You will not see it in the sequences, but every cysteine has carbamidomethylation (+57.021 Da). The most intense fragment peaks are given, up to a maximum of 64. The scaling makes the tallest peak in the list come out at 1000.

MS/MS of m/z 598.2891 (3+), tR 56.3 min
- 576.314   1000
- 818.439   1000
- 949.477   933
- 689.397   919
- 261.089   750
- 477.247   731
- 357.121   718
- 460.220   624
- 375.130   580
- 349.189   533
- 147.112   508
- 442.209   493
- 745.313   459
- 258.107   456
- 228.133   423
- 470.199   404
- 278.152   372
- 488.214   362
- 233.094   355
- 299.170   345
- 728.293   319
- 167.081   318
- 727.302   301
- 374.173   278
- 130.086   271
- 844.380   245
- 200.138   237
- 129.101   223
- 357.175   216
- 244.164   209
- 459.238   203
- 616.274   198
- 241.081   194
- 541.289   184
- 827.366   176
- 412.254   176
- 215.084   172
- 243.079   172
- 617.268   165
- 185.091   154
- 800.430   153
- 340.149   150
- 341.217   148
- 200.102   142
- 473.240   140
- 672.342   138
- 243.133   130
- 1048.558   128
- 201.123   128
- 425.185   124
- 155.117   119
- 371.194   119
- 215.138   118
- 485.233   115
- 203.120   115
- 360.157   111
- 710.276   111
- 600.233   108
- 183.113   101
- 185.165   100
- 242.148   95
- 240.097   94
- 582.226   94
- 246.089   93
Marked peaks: [(147.112, "y1"), (278.152, "y2"), (349.189, "y3"), (477.247, "y4"), (576.314, "y5"), (689.397, "y6"), (818.439, "y7"), (949.477, "y8"), (261.089, "b2"), (375.130, "b3"), (488.214, "b4"), (616.274, "b5"), (745.313, "b6"), (844.380, "b7"), (129.101, "y1-H2O"), (130.086, "y1-NH3"), (459.238, "y4-H2O"), (460.220, "y4-NH3"), (800.430, "y7-H2O"), (243.079, "b2-H2O"), (357.121, "b3-H2O"), (470.199, "b4-H2O"), (727.302, "b6-H2O"), (728.293, "b6-NH3"), (233.094, "a2"), (200.102, "QA internal"), (200.138, "NI-CO internal"), (215.138, "EL-CO internal"), (228.133, "NI internal"), (240.097, "QE-H2O internal"), (242.148, "IQ internal"), (243.133, "EL internal"), (246.089, "MN internal"), (258.107, "QE internal"), (299.170, "VQA internal"), (341.217, "LVQ internal"), (357.175, "QEV internal"), (360.157, "EVM internal"), (374.173, "MEL internal"), (412.254, "LVQA internal"), (473.240, "VMEL internal"), (485.233, "NIQE internal")]
Peptide: EMNIQEVMELVQAMK
Estimated confidence: 99%
Chemical formula: C75H129N19O25S3; Calculated mass: 1791.8569 Da; Precursor error: -6.4 ppm; Bonds covered: 13 of 14; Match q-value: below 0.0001; Observed mass: 1791.845 Da

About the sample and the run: The proteins had been digested by trypsin. Note that the data were acquired on Orbitrap Exploris 480 with HCD fragmentation.